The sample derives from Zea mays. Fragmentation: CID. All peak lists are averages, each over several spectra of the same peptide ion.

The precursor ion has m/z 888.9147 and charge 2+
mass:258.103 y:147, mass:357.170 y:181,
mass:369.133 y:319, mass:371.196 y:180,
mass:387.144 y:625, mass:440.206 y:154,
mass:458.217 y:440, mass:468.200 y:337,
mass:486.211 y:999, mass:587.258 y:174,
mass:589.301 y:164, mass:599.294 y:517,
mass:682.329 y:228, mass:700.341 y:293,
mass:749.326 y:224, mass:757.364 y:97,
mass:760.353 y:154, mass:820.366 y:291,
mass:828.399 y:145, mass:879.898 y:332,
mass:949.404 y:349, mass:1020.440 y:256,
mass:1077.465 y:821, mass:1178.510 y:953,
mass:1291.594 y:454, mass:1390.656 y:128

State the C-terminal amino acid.
K = lysine.

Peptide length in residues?
A total of 17 residues.

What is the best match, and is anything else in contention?
EGAEVITGAEAC(cam)FAHSK (99%)

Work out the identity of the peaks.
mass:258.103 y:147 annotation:b3, mass:357.170 y:181 annotation:int(GAEV),
mass:369.133 y:319 annotation:b4-H2O, mass:371.196 y:180 annotation:y3,
mass:387.144 y:625 annotation:b4, mass:440.206 y:154 annotation:unknown,
mass:458.217 y:440 annotation:a5, mass:468.200 y:337 annotation:b5-H2O,
mass:486.211 y:999 annotation:b5, mass:587.258 y:174 annotation:unknown,
mass:589.301 y:164 annotation:y5, mass:599.294 y:517 annotation:b6,
mass:682.329 y:228 annotation:b7-H2O, mass:700.341 y:293 annotation:b7,
mass:749.326 y:224 annotation:y6, mass:757.364 y:97 annotation:b8,
mass:760.353 y:154 annotation:y14(2+), mass:820.366 y:291 annotation:y7,
mass:828.399 y:145 annotation:b9, mass:879.898 y:332 annotation:parent-H2O(2+),
mass:949.404 y:349 annotation:y8, mass:1020.440 y:256 annotation:y9,
mass:1077.465 y:821 annotation:y10, mass:1178.510 y:953 annotation:y11,
mass:1291.594 y:454 annotation:y12, mass:1390.656 y:128 annotation:y13

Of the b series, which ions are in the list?
b3, b4, b5, b6, b7, b8 and b9.

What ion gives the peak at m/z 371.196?
It is y3 at m/z 371.196: the last 3 residues (HSK), charge 1+.

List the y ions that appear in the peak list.
y3, y5, y6, y7, y8, y9, y10, y11, y12, y13 and y14.